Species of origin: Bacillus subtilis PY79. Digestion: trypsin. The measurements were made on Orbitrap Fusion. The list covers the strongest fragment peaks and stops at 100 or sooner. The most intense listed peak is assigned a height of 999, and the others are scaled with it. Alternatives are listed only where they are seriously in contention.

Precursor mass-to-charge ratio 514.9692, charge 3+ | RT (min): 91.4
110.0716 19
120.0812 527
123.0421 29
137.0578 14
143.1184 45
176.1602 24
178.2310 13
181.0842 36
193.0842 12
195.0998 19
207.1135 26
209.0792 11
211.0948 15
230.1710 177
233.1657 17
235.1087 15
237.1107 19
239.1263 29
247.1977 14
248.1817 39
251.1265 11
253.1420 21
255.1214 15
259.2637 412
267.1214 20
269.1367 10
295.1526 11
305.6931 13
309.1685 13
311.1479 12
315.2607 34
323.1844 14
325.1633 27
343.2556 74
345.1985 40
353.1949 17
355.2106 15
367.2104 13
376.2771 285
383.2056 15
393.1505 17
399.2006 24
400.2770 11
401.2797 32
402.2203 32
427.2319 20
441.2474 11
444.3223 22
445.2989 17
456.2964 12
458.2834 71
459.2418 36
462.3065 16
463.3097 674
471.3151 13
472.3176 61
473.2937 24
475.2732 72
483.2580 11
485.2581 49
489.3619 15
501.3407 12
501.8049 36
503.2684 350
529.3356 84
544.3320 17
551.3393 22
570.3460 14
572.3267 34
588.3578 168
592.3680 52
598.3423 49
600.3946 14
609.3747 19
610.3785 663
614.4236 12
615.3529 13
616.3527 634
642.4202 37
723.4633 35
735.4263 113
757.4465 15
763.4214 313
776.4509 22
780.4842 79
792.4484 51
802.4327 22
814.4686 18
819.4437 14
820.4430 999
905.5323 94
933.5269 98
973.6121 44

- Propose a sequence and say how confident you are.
  [TMT6plex]-N[Deamidated]GTLFGIFSK[TMT6plex], 99%

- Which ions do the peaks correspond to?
  b6 (820.4430), y2 (463.3097), y3 (610.3785), b4 (616.3527), F immonium (120.0812), b3 (503.2684), b5 (763.4214), y1 (376.2771), tag ion (230.1710), a4 (588.3578), a5 (735.4263), b7 (933.5269), a7 (905.5323), y5 (780.4842), a3 (475.2732), y3-H2O (592.3680), a6 (792.4484), b3-H2O (485.2581), b4-H2O (598.3423), b1 (345.1985), y4 (723.4633), b2 (402.2203), int. FS-CO (207.1135), b6-H2O (802.4327), y2-H2O (445.2989), int. FS (235.1087), y3^2+ (305.6931)

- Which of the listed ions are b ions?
  b1, b2, b3, b4, b5, b6 and b7.

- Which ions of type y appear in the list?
  y1, y2, y3, y4 and y5.

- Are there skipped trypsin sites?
  No site was missed.

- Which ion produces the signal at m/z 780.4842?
  Ion: y5. m/z: 780.4842. Corresponds to the last 5 residues (GIFSK), charge 1+.